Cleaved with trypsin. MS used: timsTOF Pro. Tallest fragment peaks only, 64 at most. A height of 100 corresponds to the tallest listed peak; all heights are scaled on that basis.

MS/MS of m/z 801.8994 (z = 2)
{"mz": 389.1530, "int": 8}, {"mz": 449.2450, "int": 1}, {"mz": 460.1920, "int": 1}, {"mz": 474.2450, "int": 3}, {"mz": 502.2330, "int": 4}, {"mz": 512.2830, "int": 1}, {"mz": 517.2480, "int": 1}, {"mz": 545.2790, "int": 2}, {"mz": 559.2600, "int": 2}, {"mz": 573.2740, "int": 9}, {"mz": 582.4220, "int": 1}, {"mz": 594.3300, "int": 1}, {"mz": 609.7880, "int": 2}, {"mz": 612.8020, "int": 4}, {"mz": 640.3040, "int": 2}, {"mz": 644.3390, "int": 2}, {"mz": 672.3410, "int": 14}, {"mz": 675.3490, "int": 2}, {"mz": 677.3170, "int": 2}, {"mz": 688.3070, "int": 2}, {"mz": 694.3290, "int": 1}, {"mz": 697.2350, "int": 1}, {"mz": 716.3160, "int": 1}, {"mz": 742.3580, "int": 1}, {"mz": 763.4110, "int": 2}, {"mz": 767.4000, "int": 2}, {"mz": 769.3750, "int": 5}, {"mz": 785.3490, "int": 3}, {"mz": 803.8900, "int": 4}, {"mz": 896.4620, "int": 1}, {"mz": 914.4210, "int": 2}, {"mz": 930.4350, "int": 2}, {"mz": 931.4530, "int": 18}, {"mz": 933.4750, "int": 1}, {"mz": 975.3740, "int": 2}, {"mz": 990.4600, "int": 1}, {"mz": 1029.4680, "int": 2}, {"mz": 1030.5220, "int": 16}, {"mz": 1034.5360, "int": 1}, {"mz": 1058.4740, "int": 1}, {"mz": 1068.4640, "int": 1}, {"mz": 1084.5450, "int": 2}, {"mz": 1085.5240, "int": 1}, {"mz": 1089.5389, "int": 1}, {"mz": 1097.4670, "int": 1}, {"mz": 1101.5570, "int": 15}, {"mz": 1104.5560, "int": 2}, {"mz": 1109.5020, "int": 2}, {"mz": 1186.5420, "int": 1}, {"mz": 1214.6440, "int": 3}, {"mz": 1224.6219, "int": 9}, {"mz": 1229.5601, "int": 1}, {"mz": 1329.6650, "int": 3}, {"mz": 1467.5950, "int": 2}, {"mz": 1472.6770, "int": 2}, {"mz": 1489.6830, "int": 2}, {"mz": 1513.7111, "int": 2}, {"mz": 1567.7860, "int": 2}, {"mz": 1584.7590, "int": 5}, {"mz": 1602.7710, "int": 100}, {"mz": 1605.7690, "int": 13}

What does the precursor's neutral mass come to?
1601.784 Da. Working: subtract the proton mass 1.00728 from the m/z, then multiply by 2.

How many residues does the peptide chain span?
The peptide is 14 residues long.

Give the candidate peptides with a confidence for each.
LC[Carbamidomethyl]DIAVEQNDANLK
Confidence in the match: very strong

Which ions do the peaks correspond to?
y(8) (931.45); y(9) (1030.52); y(10) (1101.56); b(6) (672.34); b(5) (573.27); b(3) (389.15); b(4) (502.23); y(12) (1329.67); y(11) (1214.64); y(10)-NH3 (1084.55); y(13)-NH3 (1472.68); a(5) (545.28); y(13) (1489.68); y(8)-NH3 (914.42); internal C[Carbamidomethyl]DIA (460.19); b(11) (1229.56)

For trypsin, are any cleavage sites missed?
Zero missed sites.

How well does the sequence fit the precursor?
The expected m/z is 801.8932, making the error +7.7 ppm.

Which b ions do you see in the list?
b3, b4, b5, b6 and b11.